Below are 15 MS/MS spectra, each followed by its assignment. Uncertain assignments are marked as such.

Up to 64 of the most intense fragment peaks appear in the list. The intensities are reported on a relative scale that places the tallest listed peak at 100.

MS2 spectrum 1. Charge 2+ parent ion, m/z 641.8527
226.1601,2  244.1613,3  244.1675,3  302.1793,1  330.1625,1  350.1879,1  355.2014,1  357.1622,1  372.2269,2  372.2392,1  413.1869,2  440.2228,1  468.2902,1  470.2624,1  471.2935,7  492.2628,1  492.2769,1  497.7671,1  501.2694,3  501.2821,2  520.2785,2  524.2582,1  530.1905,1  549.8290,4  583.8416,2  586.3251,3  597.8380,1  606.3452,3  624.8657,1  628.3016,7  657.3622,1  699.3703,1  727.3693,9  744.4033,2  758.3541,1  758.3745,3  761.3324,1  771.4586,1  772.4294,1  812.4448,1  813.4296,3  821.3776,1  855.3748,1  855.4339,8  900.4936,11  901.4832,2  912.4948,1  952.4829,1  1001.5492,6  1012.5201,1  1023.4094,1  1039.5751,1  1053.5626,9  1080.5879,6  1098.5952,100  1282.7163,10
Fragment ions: y2 +PK (244.1675) | y3 +Q (372.2269) | y4 +V (471.2935) | y5 +D (586.3251) | y7 +EK(cam) (900.4936) | y8 +T (1001.5492) | y8++ (501.2694) | y9 +P (1098.5952) | y10++ +L (606.3452) | b9++ (520.2785) | y3-NH3 (355.2014) | y8-H2O++ (492.2628) | y9-H2O (1080.5879) | prec (1282.7163) | internal PTEK(cam)D (628.3016) | internal PTEK(cam)DV (727.3693)
Matches:
* ALPTEK(cam)DVQPK 50%
* ALPTE(cam)KDVQPK 20%
Observed mass: 1281.691 Da

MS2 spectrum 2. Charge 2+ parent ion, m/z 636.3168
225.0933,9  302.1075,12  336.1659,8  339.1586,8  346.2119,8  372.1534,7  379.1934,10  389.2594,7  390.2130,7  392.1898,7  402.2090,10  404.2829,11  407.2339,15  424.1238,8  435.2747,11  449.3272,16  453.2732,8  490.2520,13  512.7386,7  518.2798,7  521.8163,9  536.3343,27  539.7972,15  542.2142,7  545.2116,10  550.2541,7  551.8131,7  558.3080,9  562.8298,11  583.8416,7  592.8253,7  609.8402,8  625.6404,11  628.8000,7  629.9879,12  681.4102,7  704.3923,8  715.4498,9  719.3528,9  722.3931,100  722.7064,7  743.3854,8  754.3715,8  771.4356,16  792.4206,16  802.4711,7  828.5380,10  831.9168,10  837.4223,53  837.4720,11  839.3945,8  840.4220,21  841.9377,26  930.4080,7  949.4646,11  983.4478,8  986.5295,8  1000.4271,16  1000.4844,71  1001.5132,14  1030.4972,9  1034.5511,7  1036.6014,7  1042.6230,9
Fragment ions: y3 +RLF (435.2747) | y4 +T (536.3343) | y6 +GE (722.3931) | y7 +D (837.4223) | y8 +Y (1000.4844) | b5 (550.2541) | y6-H2O (704.3923) | y8-NH3 (983.4478)
Matches:
* GTLYDGETRLF 80%
Observed mass: 1270.619 Da

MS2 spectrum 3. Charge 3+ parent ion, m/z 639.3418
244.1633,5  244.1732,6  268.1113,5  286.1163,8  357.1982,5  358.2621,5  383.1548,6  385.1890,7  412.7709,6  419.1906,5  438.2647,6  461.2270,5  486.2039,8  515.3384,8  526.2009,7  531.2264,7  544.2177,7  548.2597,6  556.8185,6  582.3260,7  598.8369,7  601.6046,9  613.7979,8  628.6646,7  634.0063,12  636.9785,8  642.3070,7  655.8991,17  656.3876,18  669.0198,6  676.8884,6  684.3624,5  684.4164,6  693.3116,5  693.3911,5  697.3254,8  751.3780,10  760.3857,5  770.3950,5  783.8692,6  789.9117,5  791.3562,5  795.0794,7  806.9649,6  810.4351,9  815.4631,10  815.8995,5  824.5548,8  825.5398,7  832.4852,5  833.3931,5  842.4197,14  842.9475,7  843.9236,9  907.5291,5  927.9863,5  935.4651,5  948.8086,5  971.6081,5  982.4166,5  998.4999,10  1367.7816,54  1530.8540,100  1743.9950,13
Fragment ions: y2 +PK (244.1633) | y7++ (412.7709) | y8 +F (971.6081) | y12 (1367.7816) | y13 +Y (1530.8540) | y14++ +V (815.4631) | y15 +N (1743.9950) | b3 +GNN (286.1163) | b4 +V (385.1890) | b5 +Y (548.2597) | y10-NH3++ (598.8369) | y14-NH3++ (806.9649) | b3-H2O (268.1113) | b5-NH3 (531.2264)
Matches:
* GNNVYGPNQFPEKLIPK isolated at M+1 70%
Observed mass: 1915.004 Da (M+1 peak)

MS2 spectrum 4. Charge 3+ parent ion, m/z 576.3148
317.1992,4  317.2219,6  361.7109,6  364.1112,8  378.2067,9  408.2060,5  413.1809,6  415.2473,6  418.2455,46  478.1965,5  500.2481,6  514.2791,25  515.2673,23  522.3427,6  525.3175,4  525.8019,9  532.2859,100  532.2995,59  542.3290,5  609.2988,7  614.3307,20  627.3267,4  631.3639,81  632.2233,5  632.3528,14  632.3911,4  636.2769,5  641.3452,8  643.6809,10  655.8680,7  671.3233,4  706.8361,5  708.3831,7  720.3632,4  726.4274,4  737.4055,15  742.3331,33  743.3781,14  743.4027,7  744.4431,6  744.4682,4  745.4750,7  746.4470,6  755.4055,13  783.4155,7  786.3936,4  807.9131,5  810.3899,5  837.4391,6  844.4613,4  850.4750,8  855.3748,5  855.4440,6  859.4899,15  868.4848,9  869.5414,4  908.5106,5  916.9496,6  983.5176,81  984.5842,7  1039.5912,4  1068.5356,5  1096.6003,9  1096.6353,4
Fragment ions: y3 +AAR (317.1992) | y4 +T (418.2455) | y5 +N (532.2859) | y6 +V (631.3639) | y7 +I (744.4431) | y14++ (743.3781) | b5 (525.3175) | b7 +ET (755.4055) | b7++ (378.2067) | b8 +L (868.4848) | b9 +D (983.5176) | b10 +I (1096.6003) | y5-H2O (514.2791) | y5-NH3 (515.2673) | y6-NH3 (614.3307) | y7-H2O (726.4274) | b7-H2O (737.4055) | b8-H2O (850.4750)
Matches:
* LKPDAETLDIVNTAAR 99%
Modifications: none; Bonds covered: 9 of 15; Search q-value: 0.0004; Species: Arabidopsis thaliana; Observed mass: 1725.923 Da; Specificity: one end was not made by the enzyme

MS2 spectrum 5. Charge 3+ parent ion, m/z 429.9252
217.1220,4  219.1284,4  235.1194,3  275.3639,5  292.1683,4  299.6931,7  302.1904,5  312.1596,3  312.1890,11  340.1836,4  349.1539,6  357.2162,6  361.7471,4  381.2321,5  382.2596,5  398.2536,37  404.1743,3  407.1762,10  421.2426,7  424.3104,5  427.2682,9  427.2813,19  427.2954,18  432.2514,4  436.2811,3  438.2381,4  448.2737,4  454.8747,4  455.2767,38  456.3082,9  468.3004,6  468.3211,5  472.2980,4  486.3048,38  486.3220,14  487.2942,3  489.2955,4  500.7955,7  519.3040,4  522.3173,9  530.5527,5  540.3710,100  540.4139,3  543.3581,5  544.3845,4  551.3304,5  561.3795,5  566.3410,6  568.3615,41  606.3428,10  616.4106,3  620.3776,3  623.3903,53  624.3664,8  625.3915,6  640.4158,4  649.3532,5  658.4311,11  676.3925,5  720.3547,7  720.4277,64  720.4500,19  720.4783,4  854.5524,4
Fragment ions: y2 +PT (217.1220) | y4 +LR (486.3048) | y5++ +H (312.1890) | y6 +P (720.4277) | y10++ (566.3410) | b3 +RIQ (398.2536) | b4 +G (455.2767) | b5 +I (568.3615) | y4-H2O (468.3004) | y5-NH3 (606.3428) | y9-H2O++ (500.7955) | b3-NH3 (381.2321) | b5-NH3 (551.3304) | a4 (427.2813) | a5 (540.3710)
Matches:
* RIQGIPHLRPT 99%
Modifications: none; Bonds covered: 7 of 10; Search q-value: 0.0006; Species: Arabidopsis thaliana; Observed mass: 1286.754 Da; Specificity: one end was not made by the enzyme

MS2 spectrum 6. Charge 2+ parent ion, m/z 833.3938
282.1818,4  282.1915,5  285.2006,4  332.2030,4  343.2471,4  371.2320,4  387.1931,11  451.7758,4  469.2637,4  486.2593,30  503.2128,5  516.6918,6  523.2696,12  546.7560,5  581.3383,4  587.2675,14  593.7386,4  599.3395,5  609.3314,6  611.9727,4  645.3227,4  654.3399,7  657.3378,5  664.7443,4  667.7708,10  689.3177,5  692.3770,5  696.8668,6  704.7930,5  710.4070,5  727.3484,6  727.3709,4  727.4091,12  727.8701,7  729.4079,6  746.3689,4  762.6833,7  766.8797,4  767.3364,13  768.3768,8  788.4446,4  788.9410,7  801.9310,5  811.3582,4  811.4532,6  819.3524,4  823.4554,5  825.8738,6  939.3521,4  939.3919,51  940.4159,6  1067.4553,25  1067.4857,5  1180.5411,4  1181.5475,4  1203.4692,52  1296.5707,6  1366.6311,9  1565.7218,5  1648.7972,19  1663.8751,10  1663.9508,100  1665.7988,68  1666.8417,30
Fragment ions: y4 (523.2696) | y6 +ED (767.3364) | y8 +GD (939.3919) | y9 +Q (1067.4553) | y10 +L (1180.5411) | b4 (371.2320) | b5 +D (486.2593) | b6 +L (599.3395) | b7 +Q (727.4091) | b3-H2O (282.1818) | b6-H2O (581.3383) | prec (1665.7988) | internal SLAD (387.1931) | y10 M+1 (1181.5475)
Matches:
* VSLADLQGDEDNAYR 90%
Modifications: none; Bonds covered: 6 of 14; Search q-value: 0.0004; Species: Arabidopsis thaliana; Observed mass: 1664.773 Da; Specificity: one end was not made by the enzyme

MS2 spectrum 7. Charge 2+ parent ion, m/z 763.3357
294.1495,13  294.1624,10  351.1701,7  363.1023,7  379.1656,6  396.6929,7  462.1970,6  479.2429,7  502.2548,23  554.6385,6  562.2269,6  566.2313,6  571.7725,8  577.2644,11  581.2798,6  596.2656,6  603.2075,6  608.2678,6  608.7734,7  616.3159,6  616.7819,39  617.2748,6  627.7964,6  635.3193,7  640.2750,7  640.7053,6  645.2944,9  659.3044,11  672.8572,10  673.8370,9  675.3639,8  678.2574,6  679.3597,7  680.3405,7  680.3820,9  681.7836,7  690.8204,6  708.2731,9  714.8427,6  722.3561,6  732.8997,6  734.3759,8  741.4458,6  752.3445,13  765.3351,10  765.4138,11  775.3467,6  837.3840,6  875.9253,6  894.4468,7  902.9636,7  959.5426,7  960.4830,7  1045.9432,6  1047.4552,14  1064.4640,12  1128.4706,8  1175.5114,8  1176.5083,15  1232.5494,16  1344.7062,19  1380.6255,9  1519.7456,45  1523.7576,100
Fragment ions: y2 +FQ (294.1495) | y3 +G (351.1701) | y6 +C(cam)LQ (752.3445) | b6 (659.3044) | b9 +DC(cam)L (1047.4552) | b10 +Q (1175.5114) | b11 +G (1232.5494) | b11++ (616.7819) | y4-NH3 (462.1970) | b11-NH3++ (608.2678) | b12-NH3++ (681.7836) | b11-NH3++ M+1 (608.7734)
Matches:
* KEAENSDC(cam)LQGFQ 85%
Modifications: carbamidomethylation on C8; Bonds covered: 5 of 12; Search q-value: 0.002; Observed mass: 1524.657 Da; Specificity: one end was not made by the enzyme

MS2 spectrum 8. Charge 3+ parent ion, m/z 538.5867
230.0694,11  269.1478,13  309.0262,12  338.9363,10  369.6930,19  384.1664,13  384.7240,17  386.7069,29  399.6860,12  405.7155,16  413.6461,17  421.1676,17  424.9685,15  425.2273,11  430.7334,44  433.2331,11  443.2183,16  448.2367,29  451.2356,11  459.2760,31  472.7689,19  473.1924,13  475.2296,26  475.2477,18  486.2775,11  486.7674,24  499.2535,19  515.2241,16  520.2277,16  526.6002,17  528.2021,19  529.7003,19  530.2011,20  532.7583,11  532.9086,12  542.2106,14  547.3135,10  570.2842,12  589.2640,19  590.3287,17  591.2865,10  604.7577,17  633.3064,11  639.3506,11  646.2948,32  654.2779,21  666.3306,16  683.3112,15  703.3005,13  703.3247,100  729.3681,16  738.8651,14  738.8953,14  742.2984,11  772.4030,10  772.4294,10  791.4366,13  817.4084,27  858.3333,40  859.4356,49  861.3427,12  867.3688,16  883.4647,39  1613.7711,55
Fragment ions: y5 (475.2296) | y7 +GG (589.2640) | y8 +G (646.2948) | y9 +G (703.3005) | y16++ (738.8651) | b7++ (399.6860) | y6-NH3 (515.2241) | b11-H2O++ (532.7583) | prec-NH3+++ (532.9086)
Matches:
* HISKDC(cam)GIGGGGGGGER 90%
Modifications: carbamidomethylation on C6; Bonds covered: 6 of 16; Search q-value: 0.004; Observed mass: 1612.738 Da; Specificity: one end was not made by the enzyme

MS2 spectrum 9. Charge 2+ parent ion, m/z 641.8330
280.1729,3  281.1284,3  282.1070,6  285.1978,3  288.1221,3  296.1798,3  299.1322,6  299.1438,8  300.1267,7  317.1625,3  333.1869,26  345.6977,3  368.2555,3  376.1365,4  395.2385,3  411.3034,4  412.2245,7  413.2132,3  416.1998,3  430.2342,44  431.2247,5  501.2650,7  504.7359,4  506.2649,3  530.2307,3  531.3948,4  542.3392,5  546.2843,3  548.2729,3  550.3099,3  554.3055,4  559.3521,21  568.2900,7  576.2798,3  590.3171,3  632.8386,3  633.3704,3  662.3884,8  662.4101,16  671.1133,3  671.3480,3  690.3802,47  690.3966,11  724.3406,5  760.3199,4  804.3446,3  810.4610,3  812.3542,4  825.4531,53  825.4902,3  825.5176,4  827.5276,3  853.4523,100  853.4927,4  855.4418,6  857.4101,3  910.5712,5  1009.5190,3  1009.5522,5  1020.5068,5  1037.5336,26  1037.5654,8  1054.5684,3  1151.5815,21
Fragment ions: y3 +SNI (333.1869) | y4 +P (430.2342) | y6 +MY (724.3406) | b5 (690.3802) | b5++ (345.6977) | b6 +Y (853.4523) | b8 +PS (1037.5336) | b9 +N (1151.5815) | y4-H2O (412.2245) | y4-NH3 (413.2132) | y5-NH3 (576.2798) | b2-NH3 (296.1798) | b3-NH3 (395.2385) | b8-NH3 (1020.5068) | a5 (662.3884) | a6 (825.4531) | prec-H2O++ (632.8386)
Matches:
* (cam)-VRVFMYPSNI 70%
Observed mass: 1281.651 Da

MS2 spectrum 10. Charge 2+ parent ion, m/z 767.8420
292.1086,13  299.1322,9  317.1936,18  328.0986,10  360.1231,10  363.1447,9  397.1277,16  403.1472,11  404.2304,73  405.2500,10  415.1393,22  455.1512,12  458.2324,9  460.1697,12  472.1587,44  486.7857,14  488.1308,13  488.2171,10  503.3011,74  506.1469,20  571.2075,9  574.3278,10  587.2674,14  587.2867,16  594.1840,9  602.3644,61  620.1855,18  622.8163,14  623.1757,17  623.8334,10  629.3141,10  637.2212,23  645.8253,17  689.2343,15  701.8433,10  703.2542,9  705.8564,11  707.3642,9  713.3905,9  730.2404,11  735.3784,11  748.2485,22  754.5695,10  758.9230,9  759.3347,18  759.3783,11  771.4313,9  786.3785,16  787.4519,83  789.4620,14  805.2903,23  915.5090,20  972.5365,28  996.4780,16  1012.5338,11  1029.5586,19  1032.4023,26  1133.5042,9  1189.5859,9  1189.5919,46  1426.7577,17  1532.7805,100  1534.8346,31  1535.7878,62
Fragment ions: y3 +AAR (317.1936) | y4 +S (404.2304) | y5 +V (503.3011) | y6 +V (602.3644) | y8 +GQ (787.4519) | y9 +Q (915.5090) | y10 +G (972.5365) | y11 +G (1029.5586) | y12 +C(cam) (1189.5859) | y13++ +T (645.8253) | b4 (506.1469) | b6 +GG (620.1855) | b7 +Q (748.2485) | b10 +GQV (1032.4023) | y11-NH3 (1012.5338) | b3-H2O (328.0986) | b4-H2O (488.1308) | b7-H2O (730.2404) | prec-NH3++ (759.3347) | internal C(cam)GGQ (403.1472)
Matches:
* C(pyrocam)TTC(cam)GGQGQVVSAAR 75%
Observed mass: 1533.669 Da

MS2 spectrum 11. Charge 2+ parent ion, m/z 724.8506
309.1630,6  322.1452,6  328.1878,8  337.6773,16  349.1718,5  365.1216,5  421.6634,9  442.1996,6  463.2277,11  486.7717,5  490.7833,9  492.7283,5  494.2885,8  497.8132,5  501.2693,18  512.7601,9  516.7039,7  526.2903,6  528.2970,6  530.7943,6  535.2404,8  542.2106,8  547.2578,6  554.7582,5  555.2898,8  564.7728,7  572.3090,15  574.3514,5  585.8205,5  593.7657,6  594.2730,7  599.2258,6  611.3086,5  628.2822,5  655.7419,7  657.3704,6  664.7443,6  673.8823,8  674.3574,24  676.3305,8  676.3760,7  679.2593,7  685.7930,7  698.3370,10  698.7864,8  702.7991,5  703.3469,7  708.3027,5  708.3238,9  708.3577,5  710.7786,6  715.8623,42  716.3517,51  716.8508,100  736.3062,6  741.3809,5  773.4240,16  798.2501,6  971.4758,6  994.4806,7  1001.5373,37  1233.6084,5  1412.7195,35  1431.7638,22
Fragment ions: nothing assigned
Matches: not identified
Observed mass: 1447.687 Da

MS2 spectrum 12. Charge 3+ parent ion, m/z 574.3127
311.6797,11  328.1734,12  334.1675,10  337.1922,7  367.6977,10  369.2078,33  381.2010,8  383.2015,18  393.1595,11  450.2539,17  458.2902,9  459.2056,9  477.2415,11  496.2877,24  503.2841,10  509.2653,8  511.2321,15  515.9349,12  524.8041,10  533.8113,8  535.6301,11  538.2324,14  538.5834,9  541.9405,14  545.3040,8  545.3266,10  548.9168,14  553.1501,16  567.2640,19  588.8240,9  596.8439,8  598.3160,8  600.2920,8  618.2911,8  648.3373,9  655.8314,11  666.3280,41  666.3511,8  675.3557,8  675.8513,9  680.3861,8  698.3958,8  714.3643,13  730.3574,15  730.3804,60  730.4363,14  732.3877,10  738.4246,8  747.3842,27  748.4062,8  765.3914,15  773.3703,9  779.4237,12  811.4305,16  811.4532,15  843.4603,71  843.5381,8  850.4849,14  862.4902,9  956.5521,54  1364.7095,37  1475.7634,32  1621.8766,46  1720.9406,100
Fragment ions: y6 (730.3574) | y7 +I (843.4603) | y8 +I (956.5521) | y10++ +HV (596.8439) | y12 +GD (1364.7095) | y13++ +E (747.3842) | y14 +K (1621.8766) | y14++ (811.4305) | b6 (666.3280) | b7 +V (765.3914) | b7++ (383.2015) | b9++ +II (496.2877) | b10++ +G (524.8041) | b11++ +Q (588.8240) | b13-NH3 (1475.7634) | prec (1720.9406) | internal IGQC(cam) (459.2056)
Matches:
* VKEGDHVIIGQC(cam)RPL 99%
Modifications: carbamidomethylation on C12; Bonds covered: 10 of 14; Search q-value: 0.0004; Species: Arabidopsis thaliana; Observed mass: 1719.916 Da; Specificity: one end was not made by the enzyme

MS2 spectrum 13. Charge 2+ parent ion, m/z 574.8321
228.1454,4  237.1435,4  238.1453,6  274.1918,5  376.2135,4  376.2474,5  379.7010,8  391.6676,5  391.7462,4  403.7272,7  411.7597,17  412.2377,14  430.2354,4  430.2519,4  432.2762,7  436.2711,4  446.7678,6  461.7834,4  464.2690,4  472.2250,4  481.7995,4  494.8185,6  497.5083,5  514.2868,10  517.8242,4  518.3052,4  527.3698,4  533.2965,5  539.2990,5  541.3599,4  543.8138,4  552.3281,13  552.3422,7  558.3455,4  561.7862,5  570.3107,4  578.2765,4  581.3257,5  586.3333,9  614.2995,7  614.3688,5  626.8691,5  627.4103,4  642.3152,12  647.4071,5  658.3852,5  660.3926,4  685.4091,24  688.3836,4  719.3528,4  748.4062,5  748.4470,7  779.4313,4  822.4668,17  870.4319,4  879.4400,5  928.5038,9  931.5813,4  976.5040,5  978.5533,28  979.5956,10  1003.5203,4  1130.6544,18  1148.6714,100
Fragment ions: y4 (430.2354) | y5 +R (586.3333) | y6 +V (685.4091) | y7 +H (822.4668) | y9 +GV (978.5533) | b4 (464.2690) | a4 (436.2711) | prec (1148.6714)
Matches:
* (cam)-IGVHVRPLSN 40%
Observed mass: 1147.650 Da

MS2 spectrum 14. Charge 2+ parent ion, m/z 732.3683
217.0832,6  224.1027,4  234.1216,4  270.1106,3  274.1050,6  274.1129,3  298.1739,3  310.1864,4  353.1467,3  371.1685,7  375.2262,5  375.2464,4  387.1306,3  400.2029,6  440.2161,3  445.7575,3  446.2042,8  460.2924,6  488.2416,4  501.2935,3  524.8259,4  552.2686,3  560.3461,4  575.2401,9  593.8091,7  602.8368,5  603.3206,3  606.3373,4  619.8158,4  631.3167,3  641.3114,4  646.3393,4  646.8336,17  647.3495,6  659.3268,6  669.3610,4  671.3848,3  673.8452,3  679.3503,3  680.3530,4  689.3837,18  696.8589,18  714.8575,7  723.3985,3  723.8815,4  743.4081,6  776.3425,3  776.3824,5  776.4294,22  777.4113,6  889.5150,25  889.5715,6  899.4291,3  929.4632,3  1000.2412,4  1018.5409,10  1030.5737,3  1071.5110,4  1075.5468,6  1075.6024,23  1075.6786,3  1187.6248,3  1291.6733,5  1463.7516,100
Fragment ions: y3 +VEK (375.2262) | y4 +K(cam) (560.3461) | y5 +E (689.3837) | y6 +S (776.4294) | y7 +I (889.5150) | y8 +E (1018.5409) | y9 +G (1075.5468) | y11 +SE (1291.6733) | y11++ (646.3393) | y12++ +T (696.8589) | b6 (575.2401) | b12++ (659.3268) | y5-H2O (671.3848) | y10-H2O++ (593.8091) | b10-H2O (1071.5110) | internal SEG (274.1050)
Matches:
* ATSEGEISEK(cam)VEK 70%
Observed mass: 1462.722 Da

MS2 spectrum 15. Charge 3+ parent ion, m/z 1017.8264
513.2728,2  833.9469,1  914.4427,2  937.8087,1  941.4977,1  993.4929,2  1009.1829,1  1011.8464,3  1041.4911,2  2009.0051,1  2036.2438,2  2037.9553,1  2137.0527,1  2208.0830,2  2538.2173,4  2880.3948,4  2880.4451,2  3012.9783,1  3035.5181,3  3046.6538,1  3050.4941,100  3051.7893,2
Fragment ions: y19 (2137.0527) | y20 +A (2208.0830) | y23 +SGW (2538.2173) | y27 (2880.3948) | b6 (513.2728) | b10 (914.4427) | prec (3050.4941)
Matches:
* AVADGVSGWAEQDVDPSLFSKELMANASR isolated at M+1 60%
Observed mass: 3050.457 Da (M+1 peak)

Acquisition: Species sampled: Arabidopsis thaliana. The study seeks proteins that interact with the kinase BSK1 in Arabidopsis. Recorded for this sample: material: seedlings; time: 10 days; extract: anti-GFP immunoprecipitation. The enzyme used for digestion was trypsin. Measured on timsTOF Pro (CID).